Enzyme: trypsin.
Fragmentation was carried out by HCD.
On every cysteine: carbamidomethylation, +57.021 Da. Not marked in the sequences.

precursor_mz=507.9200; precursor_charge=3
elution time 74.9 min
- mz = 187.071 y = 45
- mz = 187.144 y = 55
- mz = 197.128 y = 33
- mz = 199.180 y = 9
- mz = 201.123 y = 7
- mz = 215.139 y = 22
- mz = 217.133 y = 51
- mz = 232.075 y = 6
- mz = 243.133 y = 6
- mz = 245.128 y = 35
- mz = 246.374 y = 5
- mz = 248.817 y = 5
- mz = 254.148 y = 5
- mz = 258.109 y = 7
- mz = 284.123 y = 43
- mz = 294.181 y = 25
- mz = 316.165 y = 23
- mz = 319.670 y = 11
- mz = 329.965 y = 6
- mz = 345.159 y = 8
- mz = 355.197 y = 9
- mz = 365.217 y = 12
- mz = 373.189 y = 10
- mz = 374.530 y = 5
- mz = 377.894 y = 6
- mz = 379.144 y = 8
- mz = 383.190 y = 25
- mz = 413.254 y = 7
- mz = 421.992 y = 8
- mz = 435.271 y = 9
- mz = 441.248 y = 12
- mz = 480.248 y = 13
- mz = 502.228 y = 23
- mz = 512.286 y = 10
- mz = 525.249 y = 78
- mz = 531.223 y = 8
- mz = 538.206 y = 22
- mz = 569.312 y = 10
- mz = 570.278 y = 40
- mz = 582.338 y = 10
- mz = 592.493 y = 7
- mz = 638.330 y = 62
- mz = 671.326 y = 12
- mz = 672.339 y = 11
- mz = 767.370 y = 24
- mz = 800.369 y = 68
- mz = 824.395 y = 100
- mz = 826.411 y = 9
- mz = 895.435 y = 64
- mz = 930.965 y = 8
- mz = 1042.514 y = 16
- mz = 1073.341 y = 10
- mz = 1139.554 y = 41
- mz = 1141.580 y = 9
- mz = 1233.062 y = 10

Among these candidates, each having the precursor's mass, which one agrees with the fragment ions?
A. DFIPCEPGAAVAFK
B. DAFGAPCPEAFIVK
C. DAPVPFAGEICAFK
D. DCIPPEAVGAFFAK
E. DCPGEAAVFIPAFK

Chosen: C (DAPVPFAGEICAFK). Looking at matched b and y ions, we get 3 for A, 1 for B, 14 for C, 2 for D and 2 for E.

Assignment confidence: firm
Identified fragments:
187.071: b2
197.128: int. PV
215.139: int. EI-28
217.133: int. PF-28
232.075: int. CA
243.133: int. EI
245.128: int. PF
258.109: int. AGE
284.123: b3
294.181: y2
316.165: int. PFA
319.670: y5^2
345.159: int. ICA
355.197: a4
365.217: y3
373.189: int. PFAG
379.144: int. CAF
383.190: b4
441.248: int. PVPF
480.248: b5
502.228: int. PFAGE
512.286: int. PVPFA
525.249: y4
570.278: y10^2
638.330: y5
767.370: y6
824.395: y7
895.435: y8
1139.554: y10